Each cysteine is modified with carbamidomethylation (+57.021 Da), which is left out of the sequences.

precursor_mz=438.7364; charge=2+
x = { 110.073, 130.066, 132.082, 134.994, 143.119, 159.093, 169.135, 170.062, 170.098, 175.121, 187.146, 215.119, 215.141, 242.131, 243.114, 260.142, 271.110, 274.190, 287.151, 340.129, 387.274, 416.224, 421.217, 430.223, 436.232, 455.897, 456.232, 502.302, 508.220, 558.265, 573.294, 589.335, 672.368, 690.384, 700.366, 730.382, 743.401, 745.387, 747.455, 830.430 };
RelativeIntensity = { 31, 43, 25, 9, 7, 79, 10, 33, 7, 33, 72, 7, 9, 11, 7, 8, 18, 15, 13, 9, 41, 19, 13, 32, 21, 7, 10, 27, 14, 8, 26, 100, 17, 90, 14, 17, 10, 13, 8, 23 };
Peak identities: 159.093: Imm-W, 175.121: y1, 260.142: a2, 274.190: y2, 387.274: y3, 430.223: parent-NH3²⁺, 502.302: y4, 589.335: y5, 672.368: y6-H2O, 690.384: y6
Leading candidate: WTSDLVR - 0.99
Elemental formula: C39H61N11O12; Theoretical neutral mass: 875.4501 Da; Precursor mass error: +9.3 ppm; Backbone bonds with an ion: 6 of 6; Organism: Homo sapiens; Order taken from the database: none

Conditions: The sample was sourced from Homo sapiens. Proteolysis: trypsin. The fragmentation method was HCD.